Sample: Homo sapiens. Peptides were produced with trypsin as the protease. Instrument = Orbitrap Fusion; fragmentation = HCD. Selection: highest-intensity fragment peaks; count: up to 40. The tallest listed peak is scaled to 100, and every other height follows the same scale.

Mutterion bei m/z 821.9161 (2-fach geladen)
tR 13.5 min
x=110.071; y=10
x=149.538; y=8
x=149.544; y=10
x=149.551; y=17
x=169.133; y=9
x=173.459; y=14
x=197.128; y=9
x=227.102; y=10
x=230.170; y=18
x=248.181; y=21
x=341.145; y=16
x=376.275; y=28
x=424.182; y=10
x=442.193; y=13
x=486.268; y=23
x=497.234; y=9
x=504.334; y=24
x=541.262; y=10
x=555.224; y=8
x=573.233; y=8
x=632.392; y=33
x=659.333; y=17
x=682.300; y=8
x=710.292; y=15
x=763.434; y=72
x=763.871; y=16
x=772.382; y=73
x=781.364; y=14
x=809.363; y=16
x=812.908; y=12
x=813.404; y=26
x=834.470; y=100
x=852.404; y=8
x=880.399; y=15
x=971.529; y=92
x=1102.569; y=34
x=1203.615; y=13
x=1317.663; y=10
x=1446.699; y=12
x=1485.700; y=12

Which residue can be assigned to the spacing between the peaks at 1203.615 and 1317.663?
The residue matching the gap of 114.048 is asparagine (N), residue mass 114.043.

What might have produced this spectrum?
VPENTMHAMQQK[TMT6plex] (confidence 99%)

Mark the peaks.
376.275 [y1], 504.334 [y2], 632.392 [y3], 763.434 [y4], 834.470 [y5], 971.529 [y6], 486.268 [y6^2], 1102.569 [y7], 1203.615 [y8], 1317.663 [y9], 659.333 [y9^2], 1446.699 [y10], 772.382 [y11^2], 197.128 [b2], 541.262 [b5], 809.363 [b7], 880.399 [b8], 763.871 [y11-17^2], 169.133 [a2], 781.364 [a7], 852.404 [a8], 812.908 [precursor-18^2], 813.404 [precursor-17^2], 227.102 [int. PE], 341.145 [int. PEN], 442.193 [int. PENT], 573.233 [int. PENTM], 710.292 [int. PENTMH], 110.071 [immonium H], 230.170 [tag ion]

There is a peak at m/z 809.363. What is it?
The annotation at m/z 809.363 is b7, which stands for the first 7 residues (VPENTMH), charge 1+.

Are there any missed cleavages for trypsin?
There are none.

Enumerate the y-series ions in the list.
y1, y2, y3, y4, y5, y6, y7, y8, y9, y10 and y11.

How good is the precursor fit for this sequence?
We calculate m/z 821.9158, so the error is +0.4 ppm.